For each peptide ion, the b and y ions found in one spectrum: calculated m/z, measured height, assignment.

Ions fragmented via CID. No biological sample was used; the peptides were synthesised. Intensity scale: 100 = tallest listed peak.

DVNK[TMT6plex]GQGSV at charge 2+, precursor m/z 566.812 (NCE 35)
205.118	8	y2
215.103	4	b2
262.140	10	y3
329.146	3	b3
372.216	7	b5^2
390.198	14	y4
402.742	7	y6^2
436.245	32	b6^2
447.220	100	y5
459.764	90	y7^2
464.756	47	b7^2
508.272	80	b8^2
509.298	38	y8^2
686.403	62	b4
743.425	13	b5
804.478	11	y6
871.484	41	b6
918.521	4	y7
928.505	10	b7

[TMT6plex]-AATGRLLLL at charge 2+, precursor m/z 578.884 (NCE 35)
245.186	7	y2
301.207	14	b1
343.711	38	b5^2
372.244	11	b2
400.253	10	b6^2
428.784	2	y8^2
456.795	53	b7^2
473.292	9	b3
513.337	100	b8^2
530.314	6	b4
627.455	1	y5
684.477	7	y6
686.415	2	b5
785.524	17	y7
799.499	2	b6
856.561	31	y8
912.583	7	b7
1025.667	2	b8

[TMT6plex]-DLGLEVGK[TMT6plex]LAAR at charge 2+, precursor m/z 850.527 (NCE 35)
317.193	2	y3
345.197	18	b1
430.277	7	y4
458.281	8	b2
472.316	6	y7^2
515.303	11	b3
536.837	1	y8^2
593.379	2	y9^2
621.890	6	y10^2
628.387	11	b4
635.892	5	b8^2
678.432	100	y11^2
692.434	8	b9^2
727.953	13	b10^2
757.429	31	b5
763.471	18	b11^2
787.535	7	y5
844.557	9	y6
856.498	5	b6
913.519	2	b7
943.625	26	y7
1072.668	13	y8
1185.752	5	y9
1242.773	18	y10
1270.777	3	b8
1355.857	16	y11
1383.861	3	b9
1454.898	5	b10
1525.935	12	b11

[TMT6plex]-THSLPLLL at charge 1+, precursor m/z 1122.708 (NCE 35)
331.218	2	b1
455.323	1	y4
468.277	10	b2
555.309	29	b3
568.407	1	y5
668.393	87	b4
765.446	4	b5
792.498	7	y7
878.530	37	b6
991.614	100	b7

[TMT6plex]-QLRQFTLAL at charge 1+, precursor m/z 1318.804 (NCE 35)
471.313	17	b2
627.414	47	b3
755.473	11	b4
848.499	14	y7
902.541	8	b5
961.583	18	y8
1003.589	13	b6
1116.673	34	b7
1187.710	100	b8

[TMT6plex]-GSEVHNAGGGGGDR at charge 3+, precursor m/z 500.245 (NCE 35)
175.119	9	y1
288.130	2	y7^2
347.167	6	y3
370.200	60	b5^2
374.224	3	b2
380.670	3	y9^2
404.189	10	y4
427.222	74	b6^2
449.200	36	y10^2
461.210	10	y5
462.740	100	b7^2
503.266	6	b3
518.232	20	y6
519.762	10	b9^2
548.273	6	b10^2
575.253	87	y7
576.783	5	b11^2
602.335	21	b4
605.294	2	b12^2
606.771	3	y13^2
646.290	48	y8
662.808	37	b13^2
739.394	10	b5
760.333	55	y9
897.392	2	y10
924.474	1	b7

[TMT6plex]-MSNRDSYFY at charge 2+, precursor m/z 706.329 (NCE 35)
329.150	14	y2
359.697	7	b4^2
361.211	9	b1
417.210	83	b5^2
448.243	5	b2
460.727	13	b6^2
482.712	1	y7^2
542.258	36	b7^2
562.286	8	b3
579.245	6	y4
615.792	100	b8^2
718.387	2	b4
833.414	7	b5
850.373	3	y6
920.446	3	b6
964.416	5	y7
1051.448	21	y8
1083.509	15	b7
1230.578	5	b8

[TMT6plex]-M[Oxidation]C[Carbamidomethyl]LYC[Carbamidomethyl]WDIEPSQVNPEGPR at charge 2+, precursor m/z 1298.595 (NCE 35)
377.206	2	b1
458.236	2	y4
537.236	1	b2
555.289	13	y5
650.320	5	b3
669.331	8	y6
768.400	7	y7
812.392	1	y14^2
813.384	5	b4
892.407	2	y15^2
896.458	5	y8
973.414	10	b5
983.490	5	y9
1030.481	4	y17^2
1080.543	100	y10
1110.496	4	y18^2
1159.494	6	b6
1209.586	40	y11
1274.521	49	b7
1322.670	66	y12
1387.605	24	b8
1437.697	14	y13
1516.647	39	b9
1613.700	2	b10
1623.776	10	y14
1700.732	1	b11
1783.807	12	y15
1828.791	2	b12
1927.859	5	b13
1946.870	10	y16